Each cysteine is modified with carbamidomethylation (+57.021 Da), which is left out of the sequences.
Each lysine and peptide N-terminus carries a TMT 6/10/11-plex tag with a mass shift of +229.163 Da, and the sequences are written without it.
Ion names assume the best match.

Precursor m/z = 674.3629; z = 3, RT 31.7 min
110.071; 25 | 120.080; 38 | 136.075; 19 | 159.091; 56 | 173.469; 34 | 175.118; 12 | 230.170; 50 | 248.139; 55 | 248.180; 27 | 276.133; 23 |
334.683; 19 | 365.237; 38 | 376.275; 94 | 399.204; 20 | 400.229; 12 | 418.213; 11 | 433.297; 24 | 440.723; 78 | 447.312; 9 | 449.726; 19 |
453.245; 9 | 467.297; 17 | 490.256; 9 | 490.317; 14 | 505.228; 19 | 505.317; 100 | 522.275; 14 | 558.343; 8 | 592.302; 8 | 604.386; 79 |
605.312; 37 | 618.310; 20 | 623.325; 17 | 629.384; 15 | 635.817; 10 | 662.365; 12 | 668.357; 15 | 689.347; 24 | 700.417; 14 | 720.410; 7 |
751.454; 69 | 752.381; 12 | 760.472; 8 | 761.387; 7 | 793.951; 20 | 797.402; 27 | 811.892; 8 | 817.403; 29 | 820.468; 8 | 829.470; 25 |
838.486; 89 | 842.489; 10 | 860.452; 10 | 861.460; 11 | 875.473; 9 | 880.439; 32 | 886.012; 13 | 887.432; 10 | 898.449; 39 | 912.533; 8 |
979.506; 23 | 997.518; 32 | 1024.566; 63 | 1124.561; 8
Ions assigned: none
Top candidate: none found

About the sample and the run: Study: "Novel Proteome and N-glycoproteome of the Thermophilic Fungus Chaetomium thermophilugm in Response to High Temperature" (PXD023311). The biological source of the sample is Thermochaetoides thermophila. The sample: strain: CGMCC 3.17990; material: mycelium; medium: CCM medium; time: 3 days growth; temperature: 30, 50 and 55 °C mixed in one TMT set; fraction: 15. Cleavage enzyme: trypsin. The measurements used Q Exactive Plus as the mass spectrometer and HCD for fragmentation.